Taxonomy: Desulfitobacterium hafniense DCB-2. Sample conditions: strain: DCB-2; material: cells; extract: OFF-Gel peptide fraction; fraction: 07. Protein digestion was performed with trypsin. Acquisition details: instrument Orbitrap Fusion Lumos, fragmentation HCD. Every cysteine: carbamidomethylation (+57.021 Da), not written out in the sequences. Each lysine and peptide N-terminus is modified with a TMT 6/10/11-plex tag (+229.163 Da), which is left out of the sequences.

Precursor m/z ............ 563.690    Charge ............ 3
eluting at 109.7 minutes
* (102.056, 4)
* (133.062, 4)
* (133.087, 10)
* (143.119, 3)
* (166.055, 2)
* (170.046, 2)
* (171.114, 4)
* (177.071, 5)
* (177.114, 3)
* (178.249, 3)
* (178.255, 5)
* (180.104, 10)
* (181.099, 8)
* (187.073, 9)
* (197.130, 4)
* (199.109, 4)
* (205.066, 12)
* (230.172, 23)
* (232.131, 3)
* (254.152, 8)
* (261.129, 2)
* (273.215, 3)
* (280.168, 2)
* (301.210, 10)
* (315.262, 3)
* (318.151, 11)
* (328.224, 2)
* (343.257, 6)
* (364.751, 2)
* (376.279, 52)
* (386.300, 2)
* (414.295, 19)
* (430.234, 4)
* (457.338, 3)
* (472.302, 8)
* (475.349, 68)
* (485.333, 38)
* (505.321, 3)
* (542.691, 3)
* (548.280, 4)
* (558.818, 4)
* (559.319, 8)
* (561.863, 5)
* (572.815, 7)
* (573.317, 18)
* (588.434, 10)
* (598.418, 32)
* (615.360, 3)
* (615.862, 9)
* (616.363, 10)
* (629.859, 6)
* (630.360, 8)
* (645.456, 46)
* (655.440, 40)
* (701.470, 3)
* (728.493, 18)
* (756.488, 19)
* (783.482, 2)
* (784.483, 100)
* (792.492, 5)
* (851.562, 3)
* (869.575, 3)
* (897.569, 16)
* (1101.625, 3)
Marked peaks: 376.28 -> y1 +K; 475.35 -> y2 +V; 588.43 -> y3 +L; 645.46 -> y4 +G; 792.49 -> y5 +M[Oxidation]; 301.21 -> b1 +A; 414.30 -> b2 +L; 485.33 -> b3 +A; 598.42 -> b4 +L; 655.44 -> b5 +G; 784.48 -> b6 +E; 897.57 -> b7 +I; 1101.63 -> b9 +M[Oxidation]G; 728.49 -> y5-CH4SO; 273.22 -> a1; 386.30 -> a2; 457.34 -> a3; 756.49 -> a6; 869.58 -> a7; 143.12 -> int LG-CO; 171.11 -> int LG; 177.07 -> int M[Oxidation]G-CO; 187.07 -> int GE; 205.07 -> int M[Oxidation]G; 261.13 -> int IM[Oxidation]; 318.15 -> int IM[Oxidation]G; 102.06 -> imm. E; 230.17 -> whole tag
ID: ALALGEIM[Oxidation]GLVK
Confidence: confident
Formula: C71[13C]8H139N15[15N]2O20S
Theoretical neutral mass: 1688.0312 Da
Organism: Desulfitobacterium hafniense
Measured neutral mass: 1688.048 Da